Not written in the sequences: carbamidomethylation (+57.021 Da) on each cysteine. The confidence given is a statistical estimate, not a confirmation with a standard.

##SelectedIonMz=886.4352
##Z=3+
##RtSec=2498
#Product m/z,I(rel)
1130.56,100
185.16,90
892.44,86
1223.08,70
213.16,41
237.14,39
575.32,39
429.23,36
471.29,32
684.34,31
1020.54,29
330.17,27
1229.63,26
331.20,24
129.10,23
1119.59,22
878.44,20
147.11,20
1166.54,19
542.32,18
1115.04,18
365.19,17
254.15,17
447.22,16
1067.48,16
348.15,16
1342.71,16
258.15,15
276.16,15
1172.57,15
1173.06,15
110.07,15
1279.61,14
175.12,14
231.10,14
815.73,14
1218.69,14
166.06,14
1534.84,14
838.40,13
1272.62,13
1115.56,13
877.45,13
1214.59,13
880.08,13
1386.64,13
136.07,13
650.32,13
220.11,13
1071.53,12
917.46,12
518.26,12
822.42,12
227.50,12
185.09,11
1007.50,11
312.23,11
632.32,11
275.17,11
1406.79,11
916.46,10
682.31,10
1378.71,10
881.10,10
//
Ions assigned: y1-H2O 129.10 | Imm-Y 136.07 | y1 147.11 | a2 185.16 | b2 213.16 | y2-H2O 258.15 | y2 276.16 | b4 429.23 | y5 682.31 | y7 892.44 | y17++ 1007.50 | y8 1020.54 | b10 1067.48 | y18++ 1071.53 | y19++ 1115.04 | y9 1119.59 | b11 1166.54 | y20++ 1172.57 | y10 1218.69 | y21++ 1223.08 | y22++ 1272.62 | b12 1279.61 | y11 1378.71
Top hit: IVTDSQTNEGVLCVVKPLNYEEK + a sodium ion in place of a proton (+21.982 Da) (site open)
Estimated probability: 0.90

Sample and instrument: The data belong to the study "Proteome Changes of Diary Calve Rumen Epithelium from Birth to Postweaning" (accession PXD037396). Material from Bos taurus was analysed. Sample details: strain: Holstein; material: rumen epithelium. Proteolytic enzyme: trypsin. Spectra were acquired by HCD fragmentation; the instrument was Q Exactive HF.